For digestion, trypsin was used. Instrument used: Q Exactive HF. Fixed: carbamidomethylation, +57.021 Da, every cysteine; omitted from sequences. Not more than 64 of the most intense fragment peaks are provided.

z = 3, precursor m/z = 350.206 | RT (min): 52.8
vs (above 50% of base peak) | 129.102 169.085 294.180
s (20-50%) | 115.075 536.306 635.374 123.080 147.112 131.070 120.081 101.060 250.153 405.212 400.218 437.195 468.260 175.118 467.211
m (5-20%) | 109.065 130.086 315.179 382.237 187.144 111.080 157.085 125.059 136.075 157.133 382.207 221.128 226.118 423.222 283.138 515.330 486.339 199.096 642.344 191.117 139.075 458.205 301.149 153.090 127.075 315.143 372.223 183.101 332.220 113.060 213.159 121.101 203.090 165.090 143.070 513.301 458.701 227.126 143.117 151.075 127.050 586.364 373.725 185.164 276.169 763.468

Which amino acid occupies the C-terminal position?
K, that is, lysine.

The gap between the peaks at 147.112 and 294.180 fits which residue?
For a gap of 147.068, the match is phenylalanine (F), with residue mass 147.068.

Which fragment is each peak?
147.112 -> y1, 294.180 -> y2, 423.222 -> y3, 536.306 -> y4, 635.374 -> y5, 763.468 -> y6, 382.237 -> y6++, 468.260 -> y8++, 513.301 -> b5, 129.102 -> y1-H2O, 130.086 -> y1-NH3, 276.169 -> y2-H2O, 405.212 -> y3-H2O, 373.725 -> y6-NH3++, 143.117 -> a2, 301.149 -> int. GDK, 400.218 -> int. GDKV, 120.081 -> imm(F)

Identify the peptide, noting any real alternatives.
#1 LGDKVIEFK, probability 99%

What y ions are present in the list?
y1, y2, y3, y4, y5, y6 and y8.

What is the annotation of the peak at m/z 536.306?
For m/z 536.306, the assignment is y4: the last 4 residues (IEFK), charge 1+.

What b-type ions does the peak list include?
b5.

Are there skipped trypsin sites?
1 skipped, after K4.